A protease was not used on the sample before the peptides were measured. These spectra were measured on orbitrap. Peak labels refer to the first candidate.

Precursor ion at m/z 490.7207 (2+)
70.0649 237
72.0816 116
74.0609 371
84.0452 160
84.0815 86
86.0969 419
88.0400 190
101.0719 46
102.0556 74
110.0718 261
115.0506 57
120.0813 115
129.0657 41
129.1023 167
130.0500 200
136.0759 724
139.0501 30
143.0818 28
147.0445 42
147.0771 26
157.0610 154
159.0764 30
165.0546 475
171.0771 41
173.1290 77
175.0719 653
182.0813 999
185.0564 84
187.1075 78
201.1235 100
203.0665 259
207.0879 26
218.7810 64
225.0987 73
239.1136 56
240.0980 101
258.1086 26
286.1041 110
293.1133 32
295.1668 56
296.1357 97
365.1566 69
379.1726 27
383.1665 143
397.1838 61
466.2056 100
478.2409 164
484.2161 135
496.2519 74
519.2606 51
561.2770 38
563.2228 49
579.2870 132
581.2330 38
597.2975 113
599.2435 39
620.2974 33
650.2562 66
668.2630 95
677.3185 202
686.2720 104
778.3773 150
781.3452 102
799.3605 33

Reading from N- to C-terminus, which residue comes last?
Y, tyrosine.

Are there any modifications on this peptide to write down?
No modifications to list.

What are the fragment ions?
74.0609 immonium T, 86.0969 immonium L/I, 88.0400 a1, 110.0718 immonium H, 136.0759 immonium Y, 159.0764 internal TG, 173.1290 internal SL-CO, 175.0719 a2, 182.0813 y1, 185.0564 b2-H2O, 201.1235 internal SL, 203.0665 b2, 207.0879 internal HS-H2O, 225.0987 internal HS, 239.1136 internal TH, 286.1041 b3-H2O, 295.1668 y2, 296.1357 internal GTH, 383.1665 internal GTHS, 397.1838 internal TGTH, 519.2606 y4, 581.2330 b6-H2O, 599.2435 b6, 620.2974 y5, 668.2630 b7-H2O, 677.3185 y6, 686.2720 b7, 778.3773 y7, 781.3452 b8-H2O, 799.3605 b8

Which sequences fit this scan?
DSTGTHSLY (confidence 0.99)

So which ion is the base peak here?
m/z 182.0813 is assigned as y1, that is, the last residue (Y), charge 1+.

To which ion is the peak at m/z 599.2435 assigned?
The signal at m/z 599.2435 corresponds to b6, namely the first 6 residues (DSTGTH), charge 1+.

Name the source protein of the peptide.
Signal-induced proliferation-associated 1-like protein 1 (SIPA1L1, O43166), residues 666 to 674 (not unique: other genes encoding it, 3).

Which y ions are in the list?
y1, y2, y4, y5, y6 and y7.